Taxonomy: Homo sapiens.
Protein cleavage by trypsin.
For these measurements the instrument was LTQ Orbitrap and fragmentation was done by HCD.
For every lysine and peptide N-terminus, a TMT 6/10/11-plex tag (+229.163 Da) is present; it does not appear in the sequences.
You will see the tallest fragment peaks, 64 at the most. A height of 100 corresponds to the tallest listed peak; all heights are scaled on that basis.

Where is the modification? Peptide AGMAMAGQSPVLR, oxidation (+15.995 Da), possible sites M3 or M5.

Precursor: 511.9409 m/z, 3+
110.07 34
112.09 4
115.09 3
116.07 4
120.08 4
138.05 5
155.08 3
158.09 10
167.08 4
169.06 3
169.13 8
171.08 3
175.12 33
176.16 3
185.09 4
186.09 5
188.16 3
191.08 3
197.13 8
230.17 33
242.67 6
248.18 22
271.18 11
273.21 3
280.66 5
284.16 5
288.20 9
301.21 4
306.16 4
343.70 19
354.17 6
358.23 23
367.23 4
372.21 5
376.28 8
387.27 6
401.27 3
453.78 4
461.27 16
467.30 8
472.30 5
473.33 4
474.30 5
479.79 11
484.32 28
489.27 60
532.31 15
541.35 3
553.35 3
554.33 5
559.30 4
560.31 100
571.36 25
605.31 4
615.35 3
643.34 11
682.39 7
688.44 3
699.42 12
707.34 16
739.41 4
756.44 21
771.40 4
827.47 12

The modification sits at M5, so the peptide is AGMAM(ox)AGQSPVLR. Modification at M5 explains b3 at 489.27 and b4 at 560.31; modification at M3 does not.

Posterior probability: 99%
Peak assignments:
175.12  y1
288.20  y2
387.27  y3
484.32  y4
242.67  y4^2+
571.36  y5
699.42  y6
756.44  y7
827.47  y8
301.21  b1
358.23  b2
489.27  b3
560.31  b4
707.34  b5
158.09  y1-17
271.18  y2-17
467.30  y4-17
553.35  y5-18
554.33  y5-17
682.39  y6-17
739.41  y7-17
643.34  b5-64
771.40  b7-64
273.21  a1
461.27  a3
532.31  a4
167.08  internal SP-18
169.13  internal PV-28
185.09  internal SP
186.09  internal GQ
197.13  internal PV
284.16  internal SPV
112.09  Imm-R-17
230.17  whole tag